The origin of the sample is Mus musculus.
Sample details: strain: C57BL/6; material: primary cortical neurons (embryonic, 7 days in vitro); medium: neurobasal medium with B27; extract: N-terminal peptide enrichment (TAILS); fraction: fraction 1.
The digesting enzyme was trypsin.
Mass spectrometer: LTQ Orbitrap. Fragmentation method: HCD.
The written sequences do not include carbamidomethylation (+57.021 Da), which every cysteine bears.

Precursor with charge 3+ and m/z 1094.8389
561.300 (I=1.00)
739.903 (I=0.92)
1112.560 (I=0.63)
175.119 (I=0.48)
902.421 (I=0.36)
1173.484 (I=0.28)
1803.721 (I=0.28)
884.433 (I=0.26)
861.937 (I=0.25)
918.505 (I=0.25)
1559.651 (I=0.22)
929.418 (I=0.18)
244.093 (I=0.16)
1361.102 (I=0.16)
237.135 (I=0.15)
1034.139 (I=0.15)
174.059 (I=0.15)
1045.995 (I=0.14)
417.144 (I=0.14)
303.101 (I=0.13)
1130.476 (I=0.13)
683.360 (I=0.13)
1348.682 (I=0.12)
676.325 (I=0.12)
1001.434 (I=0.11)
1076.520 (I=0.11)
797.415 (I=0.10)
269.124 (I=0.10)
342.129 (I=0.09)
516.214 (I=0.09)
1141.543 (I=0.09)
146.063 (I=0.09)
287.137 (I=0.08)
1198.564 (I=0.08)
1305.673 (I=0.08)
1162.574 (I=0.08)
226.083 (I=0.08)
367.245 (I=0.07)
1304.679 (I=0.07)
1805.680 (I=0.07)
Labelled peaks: 175.119: y1 +R, 561.300: y5, 676.325: y6 +D, 902.421: y8 +PE, 1112.560: y10 +PL, 683.360: y12++ +PR, 739.903: y13++ +L, 797.415: y14++ +D, 861.937: y15++ +E, 1076.520: y18++ +WQD, 1198.564: y20++ +DE, 287.137: y2-NH3, 1348.682: y12-NH3, 226.083: internal EN-H2O, 244.093: internal EN, 342.129: internal PED, 367.245: internal LPR
Top candidate: [Carbamyl]-MENVDVRDEWQDEDLPRPLPEDTGVER [very weak, 25%]; other [moderate, 75%]
Observed mass: 3281.495 Da